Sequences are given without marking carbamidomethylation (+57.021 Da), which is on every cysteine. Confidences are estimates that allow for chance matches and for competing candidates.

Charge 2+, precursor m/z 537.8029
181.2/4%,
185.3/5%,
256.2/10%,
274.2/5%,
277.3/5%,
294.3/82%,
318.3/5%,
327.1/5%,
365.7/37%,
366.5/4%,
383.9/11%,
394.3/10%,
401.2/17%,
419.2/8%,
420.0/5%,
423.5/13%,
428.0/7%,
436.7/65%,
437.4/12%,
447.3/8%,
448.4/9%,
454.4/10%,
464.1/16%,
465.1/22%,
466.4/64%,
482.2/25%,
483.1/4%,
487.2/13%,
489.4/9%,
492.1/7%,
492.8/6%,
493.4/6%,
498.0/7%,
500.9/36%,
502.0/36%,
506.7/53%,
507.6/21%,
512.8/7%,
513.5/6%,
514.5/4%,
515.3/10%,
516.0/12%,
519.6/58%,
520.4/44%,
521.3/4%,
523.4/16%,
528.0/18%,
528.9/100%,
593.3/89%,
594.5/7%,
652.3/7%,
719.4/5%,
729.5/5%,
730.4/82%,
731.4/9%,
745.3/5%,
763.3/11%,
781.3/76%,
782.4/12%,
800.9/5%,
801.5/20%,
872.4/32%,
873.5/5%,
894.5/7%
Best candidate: TTAAHGLELR(+6.02)
Estimated probability: 99%
Calculated monoisotopic mass: 1073.5925 Da
Precursor error: -1.2 ppm
Matched intensity: 57%
Bond coverage: 8 of 9
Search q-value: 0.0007
Precursor neutral mass: 1073.591 Da
Assignments:
181.2,y1+
185.3,b2-H2O+
256.2,b3-H2O+
274.2,b3+
277.3,y2-NH3+
294.3,y2+
327.1,b4-H2O+
365.7,y6++
401.2,y7++
436.7,y8++
464.1,b5-H2O+
482.2,b5+
483.1,b5+ isotope
487.2,y9++
528.9,precursor-H2O++
593.3,y5+
594.5,y5+ isotope
652.3,b7+
730.4,y6+
731.4,y6+ isotope
763.3,b8-H2O+
781.3,b8+
782.4,b8+ isotope
801.5,y7+
872.4,y8+
873.5,y8+ isotope
894.5,b9+

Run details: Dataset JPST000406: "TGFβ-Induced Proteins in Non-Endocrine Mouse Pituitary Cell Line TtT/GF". The material is from Mus musculus. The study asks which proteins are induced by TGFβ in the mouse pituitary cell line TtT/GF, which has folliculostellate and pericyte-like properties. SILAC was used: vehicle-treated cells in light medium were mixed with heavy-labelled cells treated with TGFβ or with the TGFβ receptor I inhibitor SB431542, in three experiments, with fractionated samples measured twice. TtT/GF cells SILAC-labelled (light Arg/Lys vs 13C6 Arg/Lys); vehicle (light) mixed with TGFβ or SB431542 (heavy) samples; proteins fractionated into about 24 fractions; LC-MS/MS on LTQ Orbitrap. Experimental condition: strain: TtT/GF; material: cultured cells; silac mix: vehicle (light) and SB431542 TGFβ receptor I inhibitor (heavy); fraction: fraction 14. Digestion protease: trypsin. What were the spectra measured on? LTQ Orbitrap. Fragment tolerance: 0.5 m/z.